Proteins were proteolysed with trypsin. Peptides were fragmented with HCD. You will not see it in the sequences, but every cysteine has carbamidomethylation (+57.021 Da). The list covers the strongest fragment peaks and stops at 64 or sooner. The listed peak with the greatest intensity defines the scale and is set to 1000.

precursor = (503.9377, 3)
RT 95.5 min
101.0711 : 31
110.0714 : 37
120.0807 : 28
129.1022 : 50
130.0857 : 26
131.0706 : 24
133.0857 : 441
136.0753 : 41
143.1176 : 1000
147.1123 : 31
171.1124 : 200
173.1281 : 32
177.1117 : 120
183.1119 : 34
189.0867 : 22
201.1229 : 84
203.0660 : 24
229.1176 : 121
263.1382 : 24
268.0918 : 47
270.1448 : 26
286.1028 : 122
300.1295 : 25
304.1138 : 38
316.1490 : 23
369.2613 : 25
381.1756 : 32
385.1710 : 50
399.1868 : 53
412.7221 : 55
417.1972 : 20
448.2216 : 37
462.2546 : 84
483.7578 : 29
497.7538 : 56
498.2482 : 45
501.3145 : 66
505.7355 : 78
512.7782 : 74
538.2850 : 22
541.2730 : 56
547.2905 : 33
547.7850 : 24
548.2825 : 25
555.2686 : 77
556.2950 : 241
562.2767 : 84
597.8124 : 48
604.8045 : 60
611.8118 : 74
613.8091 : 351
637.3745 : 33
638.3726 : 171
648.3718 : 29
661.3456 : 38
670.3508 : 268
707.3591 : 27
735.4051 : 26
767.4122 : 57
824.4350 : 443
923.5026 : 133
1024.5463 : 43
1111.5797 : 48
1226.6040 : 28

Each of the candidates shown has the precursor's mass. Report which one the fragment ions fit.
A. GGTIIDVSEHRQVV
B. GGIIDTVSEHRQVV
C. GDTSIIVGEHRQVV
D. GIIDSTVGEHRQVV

Final answer: D, GIIDSTVGEHRQVV.

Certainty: firm, 99%
Assigned peaks: 101.0711 -> immonium Q, 110.0714 -> immonium H, 143.1176 -> a2, 171.1124 -> b2, 173.1281 -> internal TV-CO, 183.1119 -> internal TV-H2O, 189.0867 -> internal ST, 201.1229 -> internal TV, 203.0660 -> internal DS, 229.1176 -> internal ID, 286.1028 -> internal DST-H2O, 304.1138 -> internal DST, 316.1490 -> internal IDS, 412.7221 -> y7 2+, 417.1972 -> internal IDST, 462.2546 -> y8 2+, 501.3145 -> y4, 512.7782 -> y9 2+, 547.2905 -> y10-H2O 2+, 547.7850 -> y10-NH3 2+, 548.2825 -> y10-NH3 2+ M+1, 556.2950 -> y10 2+, 604.8045 -> y11-H2O 2+, 613.8091 -> y11 2+, 638.3726 -> y5, 661.3456 -> y12-H2O 2+, 670.3508 -> y12 2+, 767.4122 -> y6, 824.4350 -> y7, 923.5026 -> y8, 1024.5463 -> y9, 1111.5797 -> y10, 1226.6040 -> y11